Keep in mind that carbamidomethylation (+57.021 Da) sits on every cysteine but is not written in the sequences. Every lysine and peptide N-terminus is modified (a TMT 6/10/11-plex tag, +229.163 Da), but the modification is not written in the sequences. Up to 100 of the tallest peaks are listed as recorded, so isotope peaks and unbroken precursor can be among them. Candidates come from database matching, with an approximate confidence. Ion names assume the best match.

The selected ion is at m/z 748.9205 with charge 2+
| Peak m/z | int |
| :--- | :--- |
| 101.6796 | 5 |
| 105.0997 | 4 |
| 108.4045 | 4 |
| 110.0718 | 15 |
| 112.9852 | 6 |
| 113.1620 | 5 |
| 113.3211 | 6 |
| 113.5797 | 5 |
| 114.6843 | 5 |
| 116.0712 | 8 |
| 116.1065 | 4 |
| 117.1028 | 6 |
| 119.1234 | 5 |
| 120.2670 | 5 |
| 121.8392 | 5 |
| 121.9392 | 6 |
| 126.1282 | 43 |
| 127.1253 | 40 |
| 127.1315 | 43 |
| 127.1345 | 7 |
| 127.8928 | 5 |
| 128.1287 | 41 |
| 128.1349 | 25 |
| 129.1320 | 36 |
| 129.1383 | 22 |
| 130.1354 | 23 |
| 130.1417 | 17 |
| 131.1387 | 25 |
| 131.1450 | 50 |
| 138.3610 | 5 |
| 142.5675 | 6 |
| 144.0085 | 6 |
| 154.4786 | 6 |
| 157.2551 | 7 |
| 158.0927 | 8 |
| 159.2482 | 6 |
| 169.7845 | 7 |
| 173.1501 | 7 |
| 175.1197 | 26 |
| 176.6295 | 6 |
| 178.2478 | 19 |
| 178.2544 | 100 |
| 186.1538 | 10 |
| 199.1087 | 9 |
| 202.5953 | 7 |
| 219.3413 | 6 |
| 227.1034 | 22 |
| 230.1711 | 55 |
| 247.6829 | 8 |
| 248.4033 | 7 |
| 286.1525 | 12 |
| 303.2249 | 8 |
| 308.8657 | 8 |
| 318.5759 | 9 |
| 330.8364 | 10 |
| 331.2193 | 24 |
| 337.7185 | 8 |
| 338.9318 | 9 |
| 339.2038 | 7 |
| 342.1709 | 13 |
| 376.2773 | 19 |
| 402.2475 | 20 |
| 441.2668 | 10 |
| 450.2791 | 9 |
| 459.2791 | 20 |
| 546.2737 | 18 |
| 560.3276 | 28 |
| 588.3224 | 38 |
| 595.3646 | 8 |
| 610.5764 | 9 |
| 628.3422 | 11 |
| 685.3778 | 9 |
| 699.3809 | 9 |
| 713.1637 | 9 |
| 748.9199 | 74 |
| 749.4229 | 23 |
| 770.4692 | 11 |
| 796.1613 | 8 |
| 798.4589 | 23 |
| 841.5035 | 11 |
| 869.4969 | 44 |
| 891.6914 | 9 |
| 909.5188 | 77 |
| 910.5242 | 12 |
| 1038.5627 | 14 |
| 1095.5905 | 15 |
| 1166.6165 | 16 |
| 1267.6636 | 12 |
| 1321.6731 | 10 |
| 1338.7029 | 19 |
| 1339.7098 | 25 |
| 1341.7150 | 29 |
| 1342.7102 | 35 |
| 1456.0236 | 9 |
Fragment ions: 126.1282 reporter, 127.1253 reporter, 127.1315 reporter, 127.1345 reporter, 128.1287 reporter, 128.1349 reporter, 129.1320 reporter, 129.1383 reporter, 130.1354 reporter, 130.1417 reporter, 131.1387 reporter, 131.1450 reporter, 158.0927 y1-NH3, 175.1197 y1, 230.1711 cleaved tag, 286.1525 y2-NH3, 303.2249 a1, 331.2193 b1, 402.2475 y3, 441.2668 b2-H2O, 459.2791 b2, 560.3276 a3, 588.3224 b3, 628.3422 y5, 685.3778 b4, 699.3809 y6, 748.9199 precursor++, 749.4229 precursor++ isotope, 770.4692 a5, 798.4589 b5, 841.5035 a6, 869.4969 b6, 909.5188 y8, 910.5242 y8 isotope, 1038.5627 y9, 1095.5905 b8, 1166.6165 y10
Rank 1: TQEPLAPEVQR (high, 99%)
Formula: C62[13C]4H110N17[15N]O21 | Monoisotopic mass: 1495.8197 Da | Precursor mass error: +4.5 ppm | Intensity explained: 60% | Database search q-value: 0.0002 | From protein: FAD-dependent pyridine nucleotide-disulphide oxidoreductase (Dhaf_0883, B8FX60) | Protein's organism: Desulfitobacterium hafniense | Stretches of unproven order: P7-E8, V9-Q10

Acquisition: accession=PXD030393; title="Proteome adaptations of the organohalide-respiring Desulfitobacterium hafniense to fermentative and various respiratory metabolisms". Sample origin: Desulfitobacterium hafniense DCB-2. Experimental condition: strain: DCB-2; material: cells; extract: OFF-Gel peptide fraction; fraction: 02. The proteins had been digested by trypsin. Spectra from Orbitrap Fusion Lumos, fragmentation method HCD.